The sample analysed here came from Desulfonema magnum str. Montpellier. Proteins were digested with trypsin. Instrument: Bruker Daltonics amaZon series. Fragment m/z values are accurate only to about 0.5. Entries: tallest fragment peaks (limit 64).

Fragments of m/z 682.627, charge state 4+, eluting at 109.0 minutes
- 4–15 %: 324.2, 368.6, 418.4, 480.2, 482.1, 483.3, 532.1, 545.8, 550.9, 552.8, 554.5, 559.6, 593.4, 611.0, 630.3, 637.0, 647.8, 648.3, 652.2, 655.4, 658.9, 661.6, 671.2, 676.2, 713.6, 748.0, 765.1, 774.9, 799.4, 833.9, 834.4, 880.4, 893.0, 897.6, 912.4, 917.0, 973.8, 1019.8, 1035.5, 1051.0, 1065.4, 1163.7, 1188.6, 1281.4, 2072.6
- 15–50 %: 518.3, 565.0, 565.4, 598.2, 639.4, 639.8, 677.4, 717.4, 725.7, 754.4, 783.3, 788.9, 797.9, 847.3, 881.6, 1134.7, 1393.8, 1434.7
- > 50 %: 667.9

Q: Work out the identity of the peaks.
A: 368.6 = y6 2+, 418.4 = y7 2+, 518.3 = b10 2+, 532.1 = y10 2+ or y16 3+, 565.0 = y17 3+, 598.2 = y18 3+, 611.0 = y12 2+, 630.3 = y13-H2O 2+ or y19-H2O 3+, 639.8 = y13 2+, 647.8 = b12 2+, 648.3 = b6-H2O, 655.4 = y20 3+, 658.9 = y14-H2O 2+, 667.9 = y14 2+, 725.7 = b14 2+, 754.4 = b15 2+, 783.3 = b16 2+, 788.9 = y16-NH3 2+ or y16-H2O 2+, 797.9 = y16 2+, 847.3 = y17 2+, 1035.5 = b10, 1134.7 = b11, 1163.7 = y11, 1393.8 = b13

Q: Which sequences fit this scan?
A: ATHLENVGNVVC[Carbamidomethyl]VGGGTGVAVLHPITR
Reliability: 99%